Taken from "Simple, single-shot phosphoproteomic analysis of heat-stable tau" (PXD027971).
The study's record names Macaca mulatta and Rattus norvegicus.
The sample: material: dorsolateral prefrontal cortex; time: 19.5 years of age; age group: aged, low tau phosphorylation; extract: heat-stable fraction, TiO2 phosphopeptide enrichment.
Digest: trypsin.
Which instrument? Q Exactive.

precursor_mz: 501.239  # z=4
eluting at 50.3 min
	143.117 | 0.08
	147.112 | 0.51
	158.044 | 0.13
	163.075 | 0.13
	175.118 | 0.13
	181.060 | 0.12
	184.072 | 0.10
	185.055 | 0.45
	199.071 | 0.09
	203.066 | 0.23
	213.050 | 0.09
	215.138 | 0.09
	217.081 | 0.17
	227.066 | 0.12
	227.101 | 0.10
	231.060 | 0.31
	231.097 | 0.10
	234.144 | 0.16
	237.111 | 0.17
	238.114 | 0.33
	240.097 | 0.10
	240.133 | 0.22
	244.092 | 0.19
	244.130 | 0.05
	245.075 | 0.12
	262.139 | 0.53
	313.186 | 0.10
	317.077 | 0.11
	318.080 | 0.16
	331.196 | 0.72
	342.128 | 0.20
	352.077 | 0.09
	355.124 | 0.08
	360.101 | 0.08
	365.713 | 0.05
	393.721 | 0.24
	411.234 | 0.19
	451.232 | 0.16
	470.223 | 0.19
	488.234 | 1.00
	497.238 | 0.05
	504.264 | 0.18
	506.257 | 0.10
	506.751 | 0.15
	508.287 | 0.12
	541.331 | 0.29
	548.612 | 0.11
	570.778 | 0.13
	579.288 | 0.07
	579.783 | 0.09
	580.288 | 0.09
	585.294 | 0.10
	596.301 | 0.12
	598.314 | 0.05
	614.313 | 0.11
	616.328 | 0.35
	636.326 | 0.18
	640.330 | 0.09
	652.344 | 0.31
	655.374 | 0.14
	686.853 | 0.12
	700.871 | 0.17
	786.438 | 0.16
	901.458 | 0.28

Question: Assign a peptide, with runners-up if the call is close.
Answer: N[Deamidated]DEDQKIEQDGIKPEDK 90%

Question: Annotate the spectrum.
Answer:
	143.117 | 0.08 n/a
	147.112 | 0.51 y1
	158.044 | 0.13 n/a
	163.075 | 0.13 n/a
	175.118 | 0.13 n/a
	181.060 | 0.12 n/a
	184.072 | 0.10 n/a
	185.055 | 0.45 n/a
	199.071 | 0.09 n/a
	203.066 | 0.23 a2
	213.050 | 0.09 b2-H2O
	215.138 | 0.09 n/a
	217.081 | 0.17 int. DE-CO
	227.066 | 0.12 int. DE-H2O
	227.101 | 0.10 int. PE
	231.060 | 0.31 b2
	231.097 | 0.10 n/a
	234.144 | 0.16 n/a
	237.111 | 0.17 n/a
	238.114 | 0.33 n/a
	240.097 | 0.10 n/a
	240.133 | 0.22 n/a
	244.092 | 0.19 int. DQ
	244.130 | 0.05 y2-H2O
	245.075 | 0.12 int. DE
	262.139 | 0.53 y2
	313.186 | 0.10 n/a
	317.077 | 0.11 n/a
	318.080 | 0.16 n/a
	331.196 | 0.72 n/a
	342.128 | 0.20 int. PED
	352.077 | 0.09 n/a
	355.124 | 0.08 n/a
	360.101 | 0.08 b3
	365.713 | 0.05 n/a
	393.721 | 0.24 y7++
	411.234 | 0.19 n/a
	451.232 | 0.16 y8++
	470.223 | 0.19 y4-H2O
	488.234 | 1.00 y4
	497.238 | 0.05 n/a
	504.264 | 0.18 n/a
	506.257 | 0.10 y9-H2O++
	506.751 | 0.15 y9-NH3++
	508.287 | 0.12 n/a
	541.331 | 0.29 n/a
	548.612 | 0.11 n/a
	570.778 | 0.13 y10-H2O++
	579.288 | 0.07 n/a
	579.783 | 0.09 y10++
	580.288 | 0.09 y10++ 13C
	585.294 | 0.10 n/a
	596.301 | 0.12 n/a
	598.314 | 0.05 y5-H2O
	614.313 | 0.11 n/a
	616.328 | 0.35 y5
	636.326 | 0.18 y11++
	640.330 | 0.09 n/a
	652.344 | 0.31 n/a
	655.374 | 0.14 n/a
	686.853 | 0.12 n/a
	700.871 | 0.17 n/a
	786.438 | 0.16 y7
	901.458 | 0.28 y8